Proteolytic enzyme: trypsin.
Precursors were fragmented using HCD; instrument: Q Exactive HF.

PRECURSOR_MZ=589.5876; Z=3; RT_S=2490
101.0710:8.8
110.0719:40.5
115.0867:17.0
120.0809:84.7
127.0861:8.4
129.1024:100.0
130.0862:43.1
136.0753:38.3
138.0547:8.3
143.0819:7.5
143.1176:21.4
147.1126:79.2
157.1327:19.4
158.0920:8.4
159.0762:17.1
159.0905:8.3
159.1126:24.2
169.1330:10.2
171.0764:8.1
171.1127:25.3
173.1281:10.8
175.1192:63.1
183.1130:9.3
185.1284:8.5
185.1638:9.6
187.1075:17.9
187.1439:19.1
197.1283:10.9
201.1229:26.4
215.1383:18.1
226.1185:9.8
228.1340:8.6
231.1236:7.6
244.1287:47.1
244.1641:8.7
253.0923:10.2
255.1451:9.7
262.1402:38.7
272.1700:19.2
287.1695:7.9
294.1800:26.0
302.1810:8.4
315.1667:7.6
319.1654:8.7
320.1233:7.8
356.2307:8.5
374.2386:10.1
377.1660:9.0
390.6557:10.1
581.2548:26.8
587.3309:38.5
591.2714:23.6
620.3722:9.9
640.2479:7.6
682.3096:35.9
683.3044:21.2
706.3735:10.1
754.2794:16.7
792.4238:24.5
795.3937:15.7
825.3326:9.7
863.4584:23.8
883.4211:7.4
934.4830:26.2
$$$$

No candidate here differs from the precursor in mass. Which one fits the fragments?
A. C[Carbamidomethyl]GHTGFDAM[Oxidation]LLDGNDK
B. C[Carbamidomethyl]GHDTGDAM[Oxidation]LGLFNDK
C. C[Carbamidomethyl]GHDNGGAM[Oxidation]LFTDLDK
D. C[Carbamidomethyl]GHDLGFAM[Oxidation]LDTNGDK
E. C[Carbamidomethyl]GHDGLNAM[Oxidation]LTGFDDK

Selected: E, C[Carbamidomethyl]GHDGLNAM[Oxidation]LTGFDDK.

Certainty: confident, 99%
Assignments:
Imm-H: 110.0719
Imm-F: 120.0809
y1-H2O: 129.1024
y1-NH3: 130.0862
y1: 147.1126
y2-H2O: 244.1287
y2: 262.1402
internal-GFD: 320.1233
y3: 377.1660
y5: 581.2548
b6: 640.2479
y6: 682.3096
b7: 754.2794
y7: 795.3937
b8: 825.3326
Another precursor seems to contribute: SGVAAGDFVQVK/2 at m/z 589.31, with b4 315.1667, y3 374.2386, y5 620.3722, y7 792.4238, y8 863.4584